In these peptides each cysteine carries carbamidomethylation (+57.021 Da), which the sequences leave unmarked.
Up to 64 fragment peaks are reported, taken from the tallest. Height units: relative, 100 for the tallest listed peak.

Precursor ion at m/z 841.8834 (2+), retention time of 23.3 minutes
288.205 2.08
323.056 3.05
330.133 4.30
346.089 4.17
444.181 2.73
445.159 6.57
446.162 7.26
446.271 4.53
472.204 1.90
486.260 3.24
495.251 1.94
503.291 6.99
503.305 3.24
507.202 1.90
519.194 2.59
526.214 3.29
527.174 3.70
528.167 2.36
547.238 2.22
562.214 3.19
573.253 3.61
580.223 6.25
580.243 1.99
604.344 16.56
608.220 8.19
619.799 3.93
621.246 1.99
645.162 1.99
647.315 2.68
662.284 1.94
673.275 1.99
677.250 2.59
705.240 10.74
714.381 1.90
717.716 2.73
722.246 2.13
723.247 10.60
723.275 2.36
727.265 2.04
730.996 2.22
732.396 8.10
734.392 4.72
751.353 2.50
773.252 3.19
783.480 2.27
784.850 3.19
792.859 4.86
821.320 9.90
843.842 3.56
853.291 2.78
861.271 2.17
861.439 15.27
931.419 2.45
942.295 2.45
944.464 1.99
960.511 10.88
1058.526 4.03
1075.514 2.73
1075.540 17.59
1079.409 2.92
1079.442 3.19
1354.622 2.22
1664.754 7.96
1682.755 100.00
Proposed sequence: VN[+0.9840]DDYDVEQTGGTIR [fairly high, 95%]
PTMs: deamidation on N2
Molecular formula: C69H107N19O30
Error: +5.4 ppm
Cleavages seen: 10 of 14
Measured neutral mass: 1681.752 Da
Residues the ladder does not order: V1-D3, G12-T13, I14-R15
Annotation:
288.205 2.08 (y2)
323.056 3.05 (n/a)
330.133 4.30 (b3)
346.089 4.17 (internal N[+0.9840]DD)
444.181 2.73 (n/a)
445.159 6.57 (b4)
446.162 7.26 (n/a)
446.271 4.53 (y4)
472.204 1.90 (internal DVEQ)
486.260 3.24 (y5-NH3)
495.251 1.94 (n/a)
503.291 6.99 (y5)
503.305 3.24 (n/a)
507.202 1.90 (n/a)
519.194 2.59 (n/a)
526.214 3.29 (n/a)
527.174 3.70 (n/a)
528.167 2.36 (n/a)
547.238 2.22 (n/a)
562.214 3.19 (n/a)
573.253 3.61 (n/a)
580.223 6.25 (a5)
580.243 1.99 (n/a)
604.344 16.56 (y6)
608.220 8.19 (b5)
619.799 3.93 (y11^2)
621.246 1.99 (n/a)
645.162 1.99 (n/a)
647.315 2.68 (n/a)
662.284 1.94 (n/a)
673.275 1.99 (n/a)
677.250 2.59 (n/a)
705.240 10.74 (b6-H2O)
714.381 1.90 (y7-H2O)
717.716 2.73 (n/a)
722.246 2.13 (n/a)
723.247 10.60 (b6)
723.275 2.36 (n/a)
727.265 2.04 (n/a)
730.996 2.22 (n/a)
732.396 8.10 (y7)
734.392 4.72 (n/a)
751.353 2.50 (n/a)
773.252 3.19 (n/a)
783.480 2.27 (n/a)
784.850 3.19 (n/a)
792.859 4.86 (n/a)
821.320 9.90 (n/a)
843.842 3.56 (n/a)
853.291 2.78 (n/a)
861.271 2.17 (n/a)
861.439 15.27 (y8)
931.419 2.45 (n/a)
942.295 2.45 (n/a)
944.464 1.99 (n/a)
960.511 10.88 (y9)
1058.526 4.03 (y10-NH3)
1075.514 2.73 (n/a)
1075.540 17.59 (y10)
1079.409 2.92 (b9)
1079.442 3.19 (n/a)
1354.622 2.22 (n/a)
1664.754 7.96 (n/a)
1682.755 100.00 (precursor)

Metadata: Organism of origin: Brucella abortus. Digestion was done with trypsin. MS used: timsTOF Pro.